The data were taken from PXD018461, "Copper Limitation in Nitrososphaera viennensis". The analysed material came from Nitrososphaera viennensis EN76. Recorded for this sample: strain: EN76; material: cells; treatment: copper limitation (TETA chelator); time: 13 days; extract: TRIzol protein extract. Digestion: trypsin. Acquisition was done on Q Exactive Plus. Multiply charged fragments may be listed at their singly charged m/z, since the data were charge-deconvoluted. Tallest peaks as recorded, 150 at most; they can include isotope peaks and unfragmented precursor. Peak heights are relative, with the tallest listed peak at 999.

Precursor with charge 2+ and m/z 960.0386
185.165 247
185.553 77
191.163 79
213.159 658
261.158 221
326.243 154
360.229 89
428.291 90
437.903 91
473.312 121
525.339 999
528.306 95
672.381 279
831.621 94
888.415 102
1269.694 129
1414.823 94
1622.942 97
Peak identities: y4 428.291; y5 +P 525.339; y6 +M[Oxidation] 672.381; b2 +VI 213.159; b3 +I 326.243; b4 +F 473.312; a2 185.165; int IF 261.158
Proposed peptide: VIIFLTADAFGVM[Oxidation]PPIAK (high)
PTMs: oxidation on M13 | Formula: C92H147N19O23S | Error: -0.6 ppm | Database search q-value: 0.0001 | Order taken from the database: V1-I2, L5-V12, P15-K18